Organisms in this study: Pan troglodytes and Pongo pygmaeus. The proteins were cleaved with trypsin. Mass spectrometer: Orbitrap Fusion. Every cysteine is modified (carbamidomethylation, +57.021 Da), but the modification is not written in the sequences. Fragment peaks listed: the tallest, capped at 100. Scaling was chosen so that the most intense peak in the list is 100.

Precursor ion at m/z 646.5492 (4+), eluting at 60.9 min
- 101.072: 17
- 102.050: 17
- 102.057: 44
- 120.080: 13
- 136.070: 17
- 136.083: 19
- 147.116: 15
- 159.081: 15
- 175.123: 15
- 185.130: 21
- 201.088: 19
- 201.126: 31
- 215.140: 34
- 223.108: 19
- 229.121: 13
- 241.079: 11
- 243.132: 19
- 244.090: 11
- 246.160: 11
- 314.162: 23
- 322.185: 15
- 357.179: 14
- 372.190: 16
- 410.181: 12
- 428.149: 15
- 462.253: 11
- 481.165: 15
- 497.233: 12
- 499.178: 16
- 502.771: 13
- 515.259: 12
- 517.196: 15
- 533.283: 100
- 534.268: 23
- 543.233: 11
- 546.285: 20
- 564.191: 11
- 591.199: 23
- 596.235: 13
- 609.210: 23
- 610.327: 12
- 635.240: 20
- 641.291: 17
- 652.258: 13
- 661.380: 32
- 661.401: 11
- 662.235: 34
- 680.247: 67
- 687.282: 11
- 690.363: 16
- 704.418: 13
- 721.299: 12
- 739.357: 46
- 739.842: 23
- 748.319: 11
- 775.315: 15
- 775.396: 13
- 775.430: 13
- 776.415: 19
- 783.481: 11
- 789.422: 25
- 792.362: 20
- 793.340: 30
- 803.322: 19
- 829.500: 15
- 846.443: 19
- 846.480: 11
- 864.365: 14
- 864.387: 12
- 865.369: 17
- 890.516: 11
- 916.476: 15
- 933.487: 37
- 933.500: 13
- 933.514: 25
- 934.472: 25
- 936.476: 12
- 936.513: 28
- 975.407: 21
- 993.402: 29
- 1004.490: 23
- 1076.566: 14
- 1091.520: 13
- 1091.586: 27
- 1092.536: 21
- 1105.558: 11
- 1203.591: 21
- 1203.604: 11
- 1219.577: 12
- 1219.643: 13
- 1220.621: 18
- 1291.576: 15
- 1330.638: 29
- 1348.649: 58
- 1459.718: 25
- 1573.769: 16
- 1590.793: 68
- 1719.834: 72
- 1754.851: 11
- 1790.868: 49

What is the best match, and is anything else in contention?
YSN(deam)DGAALAELEEQSASANKPNFR
Reliability: strong, 90%
Other candidates: -

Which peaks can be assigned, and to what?
322.185 [y2]; 533.283 [y4]; 661.380 [y5]; 775.430 [y6]; 846.443 [y7]; 933.487 [y8]; 502.771 [y9 2+]; 546.285 [y10 2+]; 1348.649 [y12]; 739.357 [y13 2+]; 1590.793 [y14]; 1719.834 [y15]; 1790.868 [y16]; 481.165 [b4]; 609.210 [b6]; 680.247 [b7]; 793.340 [b8]; 864.365 [b9]; 993.402 [b10]; 916.476 [y8-NH3]; 1330.638 [y12-H2O]; 1459.718 [y13-H2O]; 1573.769 [y14-NH3]; 591.199 [b6-H2O]; 662.235 [b7-H2O]; 775.315 [b8-H2O]; 975.407 [b10-H2O]; 223.108 [a2]; 652.258 [a7]; 185.130 [internal-AL]; 201.088 [internal-AE]; 215.140 [internal-EL-CO]; 243.132 [internal-EL]; 101.072 [imm Q]; 120.080 [imm F]

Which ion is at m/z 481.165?
For m/z 481.165, the assignment is b4: the first 4 residues (YSND), charge 1+.